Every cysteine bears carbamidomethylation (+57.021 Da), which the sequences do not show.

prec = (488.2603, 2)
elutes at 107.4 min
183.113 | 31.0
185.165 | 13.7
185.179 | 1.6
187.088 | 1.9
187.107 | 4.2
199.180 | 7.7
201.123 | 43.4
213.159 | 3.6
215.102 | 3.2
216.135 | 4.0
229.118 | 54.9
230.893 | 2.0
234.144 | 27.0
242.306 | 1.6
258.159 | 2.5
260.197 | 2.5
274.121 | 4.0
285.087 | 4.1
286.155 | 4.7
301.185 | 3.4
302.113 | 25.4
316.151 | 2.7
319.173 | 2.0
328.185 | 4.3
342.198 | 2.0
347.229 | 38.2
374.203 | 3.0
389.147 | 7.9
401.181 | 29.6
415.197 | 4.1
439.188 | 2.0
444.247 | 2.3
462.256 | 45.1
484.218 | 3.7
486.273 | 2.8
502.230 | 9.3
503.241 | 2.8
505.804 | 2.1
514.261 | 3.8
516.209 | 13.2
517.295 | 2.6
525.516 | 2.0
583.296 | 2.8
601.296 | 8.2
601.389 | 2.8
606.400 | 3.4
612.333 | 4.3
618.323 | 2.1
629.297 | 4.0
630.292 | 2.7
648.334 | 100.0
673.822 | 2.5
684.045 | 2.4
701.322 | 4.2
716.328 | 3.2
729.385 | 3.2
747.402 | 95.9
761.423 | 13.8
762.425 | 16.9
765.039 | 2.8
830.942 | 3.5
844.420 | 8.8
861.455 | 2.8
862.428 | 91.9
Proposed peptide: LN[Deamidated]VWDLSK
P(correct): 0.99
Modified residues: deamidation on N2
Monoisotopic mass: 974.5073 Da
Error: -1.3 ppm
Measured neutral mass: 974.506 Da
Residues the ladder does not order: S7-K8
Explained peaks: internal-N[Deamidated]V-CO 187.11 | a2+ 201.12 | internal-N[Deamidated]V 215.10 | y2-H2O+ 216.14 | b2+ 229.12 | y2+ 234.14 | internal-VW-CO 258.16 | internal-VW 286.16 | internal-WD 302.11 | internal-DLS 316.15 | b3+ 328.19 | y3+ 347.23 | y6++ 374.20 | internal-N[Deamidated]VW 401.18 | internal-WDL 415.20 | y4-H2O+ 444.25 | y4+ 462.26 | a4+ 486.27 | internal-WDLS 502.23 | b4+ 514.26 | internal-N[Deamidated]VWD 516.21 | a5+ 601.30 | b5+ 629.30 | y5+ 648.33 | y6-H2O+ 729.39 | y6+ 747.40 | y7-H2O+ 844.42 | y7+ 862.43

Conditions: Sample source (organism): Homo sapiens. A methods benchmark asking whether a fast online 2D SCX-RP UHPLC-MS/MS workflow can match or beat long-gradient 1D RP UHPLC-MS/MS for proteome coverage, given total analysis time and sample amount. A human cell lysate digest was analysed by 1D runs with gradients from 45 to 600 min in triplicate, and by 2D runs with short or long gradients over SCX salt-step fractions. Sample details: run type: fraction series; material: cell lysate tryptic digest; method: 2D SCX-RP UHPLC-MS/MS, long gradients; fraction: SCX 20 mM salt step. The proteins underwent trypsin digestion. The fragments were produced by HCD.